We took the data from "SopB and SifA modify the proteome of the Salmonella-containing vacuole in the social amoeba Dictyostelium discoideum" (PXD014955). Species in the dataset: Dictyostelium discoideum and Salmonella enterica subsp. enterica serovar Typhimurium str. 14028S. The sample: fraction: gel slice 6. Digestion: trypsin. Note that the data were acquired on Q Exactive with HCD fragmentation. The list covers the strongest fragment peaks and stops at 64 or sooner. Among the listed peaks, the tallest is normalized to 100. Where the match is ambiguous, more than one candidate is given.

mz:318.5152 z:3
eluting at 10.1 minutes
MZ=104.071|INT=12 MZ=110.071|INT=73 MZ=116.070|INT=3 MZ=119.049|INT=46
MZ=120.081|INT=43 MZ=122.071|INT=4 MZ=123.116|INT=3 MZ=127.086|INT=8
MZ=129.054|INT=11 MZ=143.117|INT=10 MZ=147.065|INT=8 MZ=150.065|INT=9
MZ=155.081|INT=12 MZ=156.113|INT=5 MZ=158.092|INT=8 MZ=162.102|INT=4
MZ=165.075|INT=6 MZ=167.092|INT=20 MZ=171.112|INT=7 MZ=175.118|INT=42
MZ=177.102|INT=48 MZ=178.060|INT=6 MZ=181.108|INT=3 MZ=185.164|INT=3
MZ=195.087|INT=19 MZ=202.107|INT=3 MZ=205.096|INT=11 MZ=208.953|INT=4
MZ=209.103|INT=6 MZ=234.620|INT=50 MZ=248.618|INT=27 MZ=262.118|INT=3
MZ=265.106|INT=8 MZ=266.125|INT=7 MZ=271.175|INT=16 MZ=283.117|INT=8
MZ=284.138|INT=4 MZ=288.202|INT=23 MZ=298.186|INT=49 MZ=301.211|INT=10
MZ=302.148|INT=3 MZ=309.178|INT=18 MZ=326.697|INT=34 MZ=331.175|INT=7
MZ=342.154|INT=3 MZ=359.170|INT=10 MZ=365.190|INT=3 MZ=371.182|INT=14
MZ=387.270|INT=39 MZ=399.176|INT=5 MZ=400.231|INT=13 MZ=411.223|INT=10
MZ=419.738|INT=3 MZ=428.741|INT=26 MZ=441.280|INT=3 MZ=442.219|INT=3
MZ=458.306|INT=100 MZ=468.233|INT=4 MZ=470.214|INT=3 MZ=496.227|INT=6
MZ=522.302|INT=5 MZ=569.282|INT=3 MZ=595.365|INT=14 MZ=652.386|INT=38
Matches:
* PGFGHAVLR, probability 99%
Mods: none; Formula: C44H68N14O10; Monoisotopic mass: 952.5243 Da; Error: -0.5 ppm; Explained intensity: 74%; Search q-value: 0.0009; Protein: Citrate synthase, mitochondrial (cs, Q553V1); Species: Dictyostelium discoideum; Measured neutral mass: 952.524 Da; Termini: one end was not made by the enzyme
Peaks accounted for:
MZ=104.071|INT=12[n/a] MZ=110.071|INT=73[imm H] MZ=116.070|INT=3[n/a] MZ=119.049|INT=46[n/a]
MZ=120.081|INT=43[imm F] MZ=122.071|INT=4[n/a] MZ=123.116|INT=3[n/a] MZ=127.086|INT=8[a_2]
MZ=129.054|INT=11[n/a] MZ=143.117|INT=10[internal AV-CO] MZ=147.065|INT=8[n/a] MZ=150.065|INT=9[n/a]
MZ=155.081|INT=12[b_2] MZ=156.113|INT=5[n/a] MZ=158.092|INT=8[y_1-NH3] MZ=162.102|INT=4[n/a]
MZ=165.075|INT=6[n/a] MZ=167.092|INT=20[internal GH-CO] MZ=171.112|INT=7[internal AV] MZ=175.118|INT=42[y_1]
MZ=177.102|INT=48[internal GF-CO] MZ=178.060|INT=6[n/a] MZ=181.108|INT=3[internal HA-CO] MZ=185.164|INT=3[n/a]
MZ=195.087|INT=19[internal GH] MZ=202.107|INT=3[n/a] MZ=205.096|INT=11[internal GF] MZ=208.953|INT=4[n/a]
MZ=209.103|INT=6[internal HA] MZ=234.620|INT=50[n/a] MZ=248.618|INT=27[b_5 2+] MZ=262.118|INT=3[internal GFG]
MZ=265.106|INT=8[n/a] MZ=266.125|INT=7[internal GHA] MZ=271.175|INT=16[y_2-NH3] MZ=283.117|INT=8[n/a]
MZ=284.138|INT=4[b_6 2+] MZ=288.202|INT=23[y_2] MZ=298.186|INT=49[y_5 2+] MZ=301.211|INT=10[n/a]
MZ=302.148|INT=3[b_3] MZ=309.178|INT=18[n/a] MZ=326.697|INT=34[y_6 2+] MZ=331.175|INT=7[a_4]
MZ=342.154|INT=3[internal FGH] MZ=359.170|INT=10[b_4] MZ=365.190|INT=3[internal GHAV] MZ=371.182|INT=14[n/a]
MZ=387.270|INT=39[y_3] MZ=399.176|INT=5[internal GFGH] MZ=400.231|INT=13[y_7 2+] MZ=411.223|INT=10[n/a]
MZ=419.738|INT=3[n/a] MZ=428.741|INT=26[y_8 2+] MZ=441.280|INT=3[y_4-NH3] MZ=442.219|INT=3[n/a]
MZ=458.306|INT=100[y_4] MZ=468.233|INT=4[a_5] MZ=470.214|INT=3[n/a] MZ=496.227|INT=6[b_5]
MZ=522.302|INT=5[n/a] MZ=569.282|INT=3[n/a] MZ=595.365|INT=14[y_5] MZ=652.386|INT=38[y_6]